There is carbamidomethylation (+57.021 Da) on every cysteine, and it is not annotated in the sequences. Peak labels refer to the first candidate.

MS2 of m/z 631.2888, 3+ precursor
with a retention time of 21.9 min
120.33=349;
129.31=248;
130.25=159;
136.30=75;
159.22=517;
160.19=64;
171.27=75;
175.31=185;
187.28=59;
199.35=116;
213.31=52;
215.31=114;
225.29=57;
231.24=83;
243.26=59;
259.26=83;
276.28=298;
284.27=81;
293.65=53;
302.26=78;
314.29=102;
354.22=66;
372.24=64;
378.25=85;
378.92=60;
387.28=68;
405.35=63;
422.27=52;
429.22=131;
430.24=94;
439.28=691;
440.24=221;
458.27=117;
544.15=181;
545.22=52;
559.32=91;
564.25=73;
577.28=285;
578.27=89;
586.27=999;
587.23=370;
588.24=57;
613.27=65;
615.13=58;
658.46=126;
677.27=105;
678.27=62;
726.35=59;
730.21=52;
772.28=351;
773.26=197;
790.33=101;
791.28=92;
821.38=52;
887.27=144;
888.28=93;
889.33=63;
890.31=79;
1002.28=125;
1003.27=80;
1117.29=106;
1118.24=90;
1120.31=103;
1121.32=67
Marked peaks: [(175.31, "y1"), (439.28, "y3"), (586.27, "y4"), (293.65, "y4(2+)"), (772.28, "y5"), (887.27, "y6"), (1002.28, "y7"), (1117.29, "y8"), (658.46, "y10(2+)"), (405.35, "b3"), (577.28, "b5"), (890.31, "b8"), (1120.31, "b10"), (422.27, "y3-NH3"), (259.26, "b2-NH3 or y2-NH3"), (276.28, "y2 or b2"), (559.32, "y8(2+) or b5-H2O"), (120.33, "F immonium"), (159.22, "W immonium"), (440.24, "y3 iso1"), (578.27, "b5 iso1"), (587.23, "y4 iso1"), (773.26, "y5 iso1"), (888.28, "y6 iso1"), (1003.27, "y7 iso1"), (1118.24, "y8 iso1"), (1121.32, "b10 iso1")]
What it could be:
1. FKETAPTDDDWFYTR | almost certain
Modified residues: none; Chemical formula: C87H118N20O28; Monoisotopic mass: 1890.8424 Da; Precursor mass error: +1.1 ppm; Intensity explained: 65%; Cleavages seen: 9 of 14; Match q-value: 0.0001; From protein: Small ribosomal subunit protein eS19B (RpS19b, Q7KS38); Location: 42-56; Organism: Drosophila melanogaster; Measured neutral mass: 1890.845 Da

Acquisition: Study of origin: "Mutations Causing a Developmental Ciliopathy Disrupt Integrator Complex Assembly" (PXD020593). Species listed for the study: Drosophila melanogaster and Homo sapiens. The enzyme used for digestion was trypsin. The mass spectrometer was Orbitrap Fusion. Fragment tolerance: 0.5 m/z.